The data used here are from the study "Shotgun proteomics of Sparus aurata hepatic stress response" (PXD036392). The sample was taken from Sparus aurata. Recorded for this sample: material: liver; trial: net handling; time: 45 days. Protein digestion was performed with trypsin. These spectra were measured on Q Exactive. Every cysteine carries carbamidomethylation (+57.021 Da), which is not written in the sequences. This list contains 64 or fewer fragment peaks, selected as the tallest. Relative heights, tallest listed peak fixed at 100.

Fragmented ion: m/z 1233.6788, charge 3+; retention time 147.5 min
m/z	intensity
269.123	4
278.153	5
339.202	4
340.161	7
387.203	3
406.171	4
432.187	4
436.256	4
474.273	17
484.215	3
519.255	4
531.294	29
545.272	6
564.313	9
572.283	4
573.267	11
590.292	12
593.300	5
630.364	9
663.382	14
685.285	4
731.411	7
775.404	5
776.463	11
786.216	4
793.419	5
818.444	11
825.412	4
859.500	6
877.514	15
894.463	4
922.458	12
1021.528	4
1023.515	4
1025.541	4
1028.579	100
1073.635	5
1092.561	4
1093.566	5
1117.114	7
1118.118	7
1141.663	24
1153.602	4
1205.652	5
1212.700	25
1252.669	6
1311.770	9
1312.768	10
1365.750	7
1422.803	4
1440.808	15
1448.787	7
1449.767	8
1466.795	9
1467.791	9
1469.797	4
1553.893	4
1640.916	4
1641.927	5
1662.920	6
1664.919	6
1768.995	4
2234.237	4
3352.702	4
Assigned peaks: 1028.579 [y10] | 531.294 [y5] | 1212.700 [y12] | 1141.663 [y11] | 474.273 [y4] | 1440.808 [y14] | 590.292 [b6] | 818.444 [y8] | 573.267 [b6-NH3] | 1312.768 [y13 isotope] | 1467.791 [b15 isotope] | 630.364 [y6] | 1311.770 [y13] | 1466.795 [b15] | 564.313 [internal-PAGPLQ] | 1449.767 [b15-NH3] | 1365.750 [b14] | 731.411 [y7] | 340.161 [internal-PNQ] | 1448.787 [b15-H2O] | 1117.114 [y22++] | 1662.920 [b17] | 1252.669 [b13] | 1641.927 [y16 isotope] | 593.300 [internal-PVGPNQ] | 278.153 [y2] | 1768.995 [y17] | 1422.803 [y14-H2O] | 1553.893 [y15] | 406.171 [b4] | 339.202 [internal-PLQ] | 1640.916 [y16] | 1153.602 [b12] | 436.256 [internal-PAGPL] | 269.123 [internal-GPN] | 572.283 [b6-H2O] | 519.255 [b5] | 1025.541 [b11]
Possible peptides:
1. NSFGLAPAGPLQVLTPVGPNQSIEVALPLSTVGPVMK, probability 0.99
Monoisotopic mass: 3698.0117 Da
Mass error: +0.8 ppm
Share of listed intensity explained: 74%
Cleavages seen: 23 of 36
Protein: AP complex subunit beta (AP1B1, A0A671V489)
Protein positions: 825-861
Protein's organism: Sparus aurata
Neutral mass: 3698.015 Da
Order not fixed by the main ion series: N1-G4, P7-L11, P16-V17, G18-N20, P28-L29, P34-V35, M36-K37